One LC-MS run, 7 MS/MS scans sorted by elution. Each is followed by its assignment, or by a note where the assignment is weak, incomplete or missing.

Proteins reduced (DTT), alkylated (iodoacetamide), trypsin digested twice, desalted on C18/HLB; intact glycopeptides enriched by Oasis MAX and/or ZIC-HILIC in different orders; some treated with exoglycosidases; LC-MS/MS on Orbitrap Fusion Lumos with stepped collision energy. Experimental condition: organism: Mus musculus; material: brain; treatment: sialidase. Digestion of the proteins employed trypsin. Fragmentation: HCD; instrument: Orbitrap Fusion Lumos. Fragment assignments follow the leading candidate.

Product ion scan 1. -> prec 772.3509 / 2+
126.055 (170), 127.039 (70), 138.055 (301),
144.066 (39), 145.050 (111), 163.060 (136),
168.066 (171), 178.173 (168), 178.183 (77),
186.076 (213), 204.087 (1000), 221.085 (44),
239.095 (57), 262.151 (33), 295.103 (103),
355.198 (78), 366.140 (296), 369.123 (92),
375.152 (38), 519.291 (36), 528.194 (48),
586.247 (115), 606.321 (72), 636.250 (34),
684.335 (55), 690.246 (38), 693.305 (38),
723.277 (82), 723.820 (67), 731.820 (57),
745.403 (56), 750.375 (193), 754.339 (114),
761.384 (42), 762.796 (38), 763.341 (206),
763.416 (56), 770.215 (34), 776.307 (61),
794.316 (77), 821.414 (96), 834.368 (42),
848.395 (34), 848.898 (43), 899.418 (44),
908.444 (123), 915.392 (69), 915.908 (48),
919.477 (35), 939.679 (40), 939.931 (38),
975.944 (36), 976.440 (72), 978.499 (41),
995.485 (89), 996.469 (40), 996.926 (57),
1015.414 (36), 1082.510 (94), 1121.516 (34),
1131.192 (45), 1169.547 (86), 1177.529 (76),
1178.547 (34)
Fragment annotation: 262.151 (y2), 375.152 (b4), 519.291 (y5), 606.321 (y6), 636.250 (b7), 693.305 (y15^2), 723.277 (b8), 750.375 (y8), 763.341 (precursor-H2O^2), 776.307 (b9-H2O), 794.316 (b9), 821.414 (y9), 908.444 (y10), 995.485 (y11), 1082.510 (y12), 1169.547 (y13)
First choice: TGSESSSSAGSSGSLSR, 99%
Theoretical neutral mass: 1542.6758 Da
Order not fixed by the main ion series: T1-G2, S3-E4, G10-S11, G13-L15, S16-R17

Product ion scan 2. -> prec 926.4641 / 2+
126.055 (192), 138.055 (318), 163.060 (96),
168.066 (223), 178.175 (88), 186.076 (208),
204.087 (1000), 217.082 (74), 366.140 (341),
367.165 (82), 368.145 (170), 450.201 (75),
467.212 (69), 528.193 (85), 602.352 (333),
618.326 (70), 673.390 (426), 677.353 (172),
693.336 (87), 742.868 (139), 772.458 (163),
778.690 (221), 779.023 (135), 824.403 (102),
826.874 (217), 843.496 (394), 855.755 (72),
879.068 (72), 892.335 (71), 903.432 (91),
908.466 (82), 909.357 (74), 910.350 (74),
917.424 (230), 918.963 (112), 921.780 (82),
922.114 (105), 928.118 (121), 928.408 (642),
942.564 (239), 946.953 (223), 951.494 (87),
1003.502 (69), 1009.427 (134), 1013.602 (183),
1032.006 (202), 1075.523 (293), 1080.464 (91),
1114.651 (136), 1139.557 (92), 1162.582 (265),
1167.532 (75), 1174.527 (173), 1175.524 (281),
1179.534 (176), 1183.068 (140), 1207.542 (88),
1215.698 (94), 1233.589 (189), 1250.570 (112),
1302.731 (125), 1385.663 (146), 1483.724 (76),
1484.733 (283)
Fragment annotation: 602.352 (y6), 673.390 (y7), 772.458 (y8), 843.496 (y9), 910.350 (b9), 942.564 (y10), 1009.427 (b10), 1013.602 (y11), 1080.464 (b11), 1114.651 (y12), 1179.534 (b12), 1215.698 (y13), 1250.570 (b13), 1302.731 (y14)
First choice: SSNC[Carbamidomethyl]TSTTAVAVAPLSASK, 99%
Theoretical neutral mass: 1850.9044 Da
Order not fixed by the main ion series: S1-T5, P14-K19

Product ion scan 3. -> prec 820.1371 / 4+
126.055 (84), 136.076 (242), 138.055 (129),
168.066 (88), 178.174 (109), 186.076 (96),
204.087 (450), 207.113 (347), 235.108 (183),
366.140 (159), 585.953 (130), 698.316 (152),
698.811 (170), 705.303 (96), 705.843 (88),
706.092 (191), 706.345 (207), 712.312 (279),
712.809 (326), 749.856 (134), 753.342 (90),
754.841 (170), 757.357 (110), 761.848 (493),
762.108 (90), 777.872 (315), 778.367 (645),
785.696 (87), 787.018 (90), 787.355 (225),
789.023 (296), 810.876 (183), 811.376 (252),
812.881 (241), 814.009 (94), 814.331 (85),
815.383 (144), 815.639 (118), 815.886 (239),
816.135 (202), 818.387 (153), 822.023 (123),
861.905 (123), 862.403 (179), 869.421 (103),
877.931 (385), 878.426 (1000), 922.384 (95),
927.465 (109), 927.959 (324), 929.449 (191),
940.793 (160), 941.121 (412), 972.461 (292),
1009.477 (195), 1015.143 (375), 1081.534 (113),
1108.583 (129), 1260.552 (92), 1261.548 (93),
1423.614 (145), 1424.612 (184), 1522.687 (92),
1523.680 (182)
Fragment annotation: 136.076 (immonium Y), 706.345 (y12^2), 712.312 (b11^2), 712.809 (b11^2 isotope), 787.018 (b19^3), 787.355 (b19^3 isotope), 815.639 (precursor-H2O^4), 815.886 (precursor-NH3^4), 816.135 (precursor-NH3^4 isotope), 927.959 (y16^2), 1009.477 (y17^2), 1260.552 (b10), 1261.548 (b10 isotope), 1423.614 (b11), 1424.612 (b11 isotope), 1523.680 (b25^2)
First choice: SDKYTFENFQYESRAQINHNIAM[Oxidation]QNGR, 45% / AYQETSGHLESGYVISGTC[Carbamidomethyl]QPSEGNLVHQK at M+1, 20%
Different peptides fit this precursor.

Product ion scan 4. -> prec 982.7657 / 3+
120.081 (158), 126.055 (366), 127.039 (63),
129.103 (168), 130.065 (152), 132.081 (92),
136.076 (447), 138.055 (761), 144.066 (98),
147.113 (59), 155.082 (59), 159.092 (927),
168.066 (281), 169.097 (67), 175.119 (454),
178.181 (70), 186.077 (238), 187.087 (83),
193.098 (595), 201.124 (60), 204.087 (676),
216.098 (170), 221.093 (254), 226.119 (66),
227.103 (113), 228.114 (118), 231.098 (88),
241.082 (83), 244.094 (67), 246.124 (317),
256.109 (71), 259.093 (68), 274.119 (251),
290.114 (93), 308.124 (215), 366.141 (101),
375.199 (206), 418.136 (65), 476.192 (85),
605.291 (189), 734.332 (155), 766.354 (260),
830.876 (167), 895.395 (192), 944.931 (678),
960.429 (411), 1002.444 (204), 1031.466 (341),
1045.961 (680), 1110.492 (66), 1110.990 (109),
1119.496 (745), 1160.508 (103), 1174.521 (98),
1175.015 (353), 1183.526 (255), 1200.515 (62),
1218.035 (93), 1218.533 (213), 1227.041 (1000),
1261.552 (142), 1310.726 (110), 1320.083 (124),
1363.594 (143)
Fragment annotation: 120.081 (immonium F), 136.076 (immonium Y), 159.092 (immonium W), 169.097 (internal AP), 175.119 (y1), 193.098 (a2), 216.098 (internal SQ), 221.093 (b2), 227.103 (internal PE), 231.098 (internal TE), 241.082 (internal EE-H2O), 244.094 (internal EN), 246.124 (internal SW-CO), 256.109 (internal SW-H2O), 259.093 (internal EE), 274.119 (internal SW), 290.114 (b3-H2O), 308.124 (b3), 375.199 (y3), 476.192 (b4-H2O), 605.291 (y5), 734.332 (y6), 766.354 (y13^2), 830.876 (y14^2), 895.395 (y15^2), 944.931 (y16^2), 960.429 (y8), 1002.444 (y17^2), 1031.466 (y9), 1045.961 (y18^2), 1110.492 (y19-H2O^2), 1110.990 (y19-NH3^2), 1119.496 (y19^2), 1160.508 (y10), 1174.521 (y20-H2O^2), 1175.015 (y20-NH3^2), 1183.526 (y20^2), 1218.035 (y21-H2O^2), 1218.533 (y21-NH3^2), 1227.041 (y21^2), 1261.552 (y11), 1320.083 (y22^2), 1363.594 (y23^2)
First choice: GYSWSQFSDVEENRTEAPEETEAER, 99%
Theoretical neutral mass: 2945.2588 Da
Order not fixed by the main ion series: G1-Y2, N13-R14, P18-E19, T21-E22, A23-E24

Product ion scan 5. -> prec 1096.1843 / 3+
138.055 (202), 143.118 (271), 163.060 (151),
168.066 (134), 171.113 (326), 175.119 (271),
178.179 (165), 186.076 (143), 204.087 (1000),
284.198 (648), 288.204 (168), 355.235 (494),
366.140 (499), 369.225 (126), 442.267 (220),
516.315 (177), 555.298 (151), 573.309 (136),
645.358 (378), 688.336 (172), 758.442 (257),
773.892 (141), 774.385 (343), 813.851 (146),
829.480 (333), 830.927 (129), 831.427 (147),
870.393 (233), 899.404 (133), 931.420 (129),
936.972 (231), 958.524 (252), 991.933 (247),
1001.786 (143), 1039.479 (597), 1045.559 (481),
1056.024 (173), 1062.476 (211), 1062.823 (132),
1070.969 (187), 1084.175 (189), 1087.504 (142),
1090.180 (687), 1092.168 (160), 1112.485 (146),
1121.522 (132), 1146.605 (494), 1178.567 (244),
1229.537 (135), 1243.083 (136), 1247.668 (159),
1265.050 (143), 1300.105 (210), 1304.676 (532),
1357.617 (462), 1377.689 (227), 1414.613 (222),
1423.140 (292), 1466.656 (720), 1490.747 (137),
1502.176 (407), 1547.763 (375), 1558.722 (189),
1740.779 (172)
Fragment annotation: 143.118 (a2), 171.113 (b2), 175.119 (y1), 284.198 (b3), 288.204 (y2), 355.235 (b4), 442.267 (b5), 555.298 (b6-H2O), 573.309 (b6), 688.336 (b7), 931.420 (b9), 936.972 (y18^2), 1001.786 (y28^3), 1039.479 (y29^3), 1056.024 (y20^2), 1090.180 (precursor-H2O^3), 1178.567 (y22^2), 1243.083 (y23^2), 1300.105 (y24^2), 1357.617 (y25^2), 1414.613 (b13), 1423.140 (y26^2), 1466.656 (y27^2), 1502.176 (y28^2), 1558.722 (y29^2)
First choice: AVLASMDNENMHTP[Oxidation]DIGGQGTTSEAIQDVIR, 80% / AVLASMDNENM[Oxidation]HTPDIGGQGTTSEAIQDVIR, 10%
The site of the modification is ambiguous.

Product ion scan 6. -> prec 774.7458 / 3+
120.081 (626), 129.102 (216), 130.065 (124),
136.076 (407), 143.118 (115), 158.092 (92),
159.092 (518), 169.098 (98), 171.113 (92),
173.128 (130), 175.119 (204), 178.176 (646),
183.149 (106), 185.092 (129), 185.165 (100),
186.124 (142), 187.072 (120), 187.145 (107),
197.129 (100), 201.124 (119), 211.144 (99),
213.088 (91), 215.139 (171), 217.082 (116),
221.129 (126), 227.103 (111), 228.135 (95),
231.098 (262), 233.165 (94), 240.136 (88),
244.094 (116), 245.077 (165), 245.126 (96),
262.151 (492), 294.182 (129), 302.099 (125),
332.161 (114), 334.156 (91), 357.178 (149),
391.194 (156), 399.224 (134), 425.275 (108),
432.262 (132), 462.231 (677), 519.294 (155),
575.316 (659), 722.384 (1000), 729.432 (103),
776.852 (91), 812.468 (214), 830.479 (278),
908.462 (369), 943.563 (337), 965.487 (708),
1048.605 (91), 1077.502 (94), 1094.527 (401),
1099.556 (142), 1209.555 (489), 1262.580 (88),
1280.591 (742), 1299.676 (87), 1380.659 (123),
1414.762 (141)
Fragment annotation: 120.081 (immonium F), 143.118 (internal VA-CO), 158.092 (y1-NH3), 159.092 (immonium W), 169.098 (b2-NH3), 171.113 (internal VA), 175.119 (y1), 183.149 (internal PL-CO), 185.092 (internal SP), 186.124 (b2), 187.072 (internal AD), 187.145 (internal LT-CO), 197.129 (internal LT-H2O), 211.144 (internal PL), 215.139 (internal LT), 217.082 (internal ES), 245.077 (internal DE), 245.126 (y2-NH3), 262.151 (y2), 302.099 (internal DEG), 334.156 (internal WF), 391.194 (y3), 399.224 (internal SPLT), 425.275 (internal PLTL), 432.262 (b4), 462.231 (y4), 519.294 (b5), 575.316 (y5), 722.384 (y6), 729.432 (b7), 812.468 (b8-H2O), 830.479 (b8), 908.462 (y7), 943.563 (b9), 965.487 (y8), 1077.502 (y9-NH3), 1094.527 (y9), 1209.555 (y10), 1262.580 (y11-H2O), 1280.591 (y11), 1414.762 (b14)
First choice: GKFVSPLTLVADEGWFIAESR, 99%
Theoretical neutral mass: 2321.2056 Da
Order not fixed by the main ion series: G1-K2, F3-V4, P6-L7

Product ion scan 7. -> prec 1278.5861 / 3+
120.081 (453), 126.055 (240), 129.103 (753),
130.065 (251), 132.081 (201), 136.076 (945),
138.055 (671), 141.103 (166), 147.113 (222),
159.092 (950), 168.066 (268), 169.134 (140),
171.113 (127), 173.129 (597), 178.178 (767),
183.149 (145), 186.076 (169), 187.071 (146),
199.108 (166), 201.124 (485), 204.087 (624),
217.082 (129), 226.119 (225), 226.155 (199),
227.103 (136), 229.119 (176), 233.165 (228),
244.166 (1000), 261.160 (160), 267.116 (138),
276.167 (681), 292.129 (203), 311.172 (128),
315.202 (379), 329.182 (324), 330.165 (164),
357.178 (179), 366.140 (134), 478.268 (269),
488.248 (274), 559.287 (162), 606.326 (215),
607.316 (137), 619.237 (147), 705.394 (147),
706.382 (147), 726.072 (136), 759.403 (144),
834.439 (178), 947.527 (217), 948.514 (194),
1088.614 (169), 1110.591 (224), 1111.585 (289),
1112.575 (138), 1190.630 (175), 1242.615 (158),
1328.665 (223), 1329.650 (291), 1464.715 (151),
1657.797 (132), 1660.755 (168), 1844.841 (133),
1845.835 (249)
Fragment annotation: 129.103 (y1-H2O), 136.076 (immonium Y), 147.113 (y1), 173.129 (a2), 201.124 (b2), 226.155 (y2-H2O), 244.166 (y2), 311.172 (b3-H2O), 315.202 (y3), 329.182 (b3), 357.178 (internal EVQ), 478.268 (y4), 606.326 (y5), 705.394 (y6), 834.439 (y7), 947.527 (y8), 1110.591 (y9), 1111.585 (y9 isotope)
First choice: SIQYTDAGEYVC[Carbamidomethyl]TASNTIGQDSQSM[Oxidation]YLEVQYAPK, 90%
Theoretical neutral mass: 3832.7084 Da
Order not fixed by the main ion series: S1-I2, Y4-M25